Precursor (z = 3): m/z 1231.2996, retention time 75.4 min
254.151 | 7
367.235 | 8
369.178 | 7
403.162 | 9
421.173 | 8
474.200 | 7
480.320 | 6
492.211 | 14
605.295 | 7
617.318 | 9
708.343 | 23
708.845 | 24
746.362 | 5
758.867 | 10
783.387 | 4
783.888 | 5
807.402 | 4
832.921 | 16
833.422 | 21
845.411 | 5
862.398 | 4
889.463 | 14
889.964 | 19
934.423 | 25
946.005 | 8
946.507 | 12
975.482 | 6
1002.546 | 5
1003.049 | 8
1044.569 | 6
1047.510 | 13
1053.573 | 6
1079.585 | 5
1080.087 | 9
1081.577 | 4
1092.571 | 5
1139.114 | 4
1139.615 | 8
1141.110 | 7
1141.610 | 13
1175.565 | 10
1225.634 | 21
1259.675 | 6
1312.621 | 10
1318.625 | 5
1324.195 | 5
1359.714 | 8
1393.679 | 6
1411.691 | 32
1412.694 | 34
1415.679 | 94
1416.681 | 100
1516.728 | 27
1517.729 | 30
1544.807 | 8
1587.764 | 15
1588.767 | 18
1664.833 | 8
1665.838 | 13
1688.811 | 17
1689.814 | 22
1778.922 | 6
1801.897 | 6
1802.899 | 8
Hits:
1) EYQAIEQLAEHVPGVLLLTATPE(me)QLGMESHFAR (high, 90%)
Modifications: methylation on E23; Monoisotopic mass: 3690.8716 Da; Mass error: +1.5 ppm; Intensity explained: 93%; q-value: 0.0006; Species: Escherichia coli
Peaks accounted for:
int. VPG 254.151
int. PGVL 367.235
int. PE(me)Q 369.178
b3-18 403.162
b3 421.173
b4-18 474.200
int. PGVLL 480.320
b4 492.211
b5 605.295
y5 617.318
y12^2 708.343
y12^2+i 708.845
y6 746.362
y13^2 758.867
b14^2 783.387
b14^2+i 783.888
b15^2 832.921
b15^2+i 833.422
b7 862.398
b16^2 889.463
b16^2+i 889.964
y8 934.423
b17^2 946.005
b17^2+i 946.507
b8 975.482
b18^2 1002.546
b18^2+i 1003.049
y9 1047.510
b20-18^2 1079.585
b20-17^2 1080.087
b21^2 1139.114
b21^2+i 1139.615
y21^2 1141.110
y21^2+i 1141.610
b10 1175.565
prec-17^3 1225.634
b11 1312.621
y11 1318.625
b12-18 1393.679
b12 1411.691
b12+i 1412.694
y12 1415.679
y12+i 1416.681
y13 1516.728
y13+i 1517.729
y14 1587.764
y14+i 1588.767
b15 1664.833
b15+i 1665.838
y15 1688.811
y15+i 1689.814
y16 1801.897
y16+i 1802.899

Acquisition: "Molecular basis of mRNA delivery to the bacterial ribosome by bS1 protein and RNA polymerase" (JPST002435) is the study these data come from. The sample was sourced from Escherichia coli. The study examines how the 30S ribosomal subunit is recruited to mRNAs by ribosomal protein bS1 and RNA polymerase, combining cryo-EM, single-molecule fluorescence and whole-cell cross-linking mass spectrometry. These runs are peptide size-exclusion fractions of one cross-linked E. coli sample enriched by RNA polymerase (RpoB) pull-down, each injected once or twice. Sample details: fraction: peptide SEC fraction 5. Protease: trypsin. Setup: Orbitrap Fusion Lumos, HCD.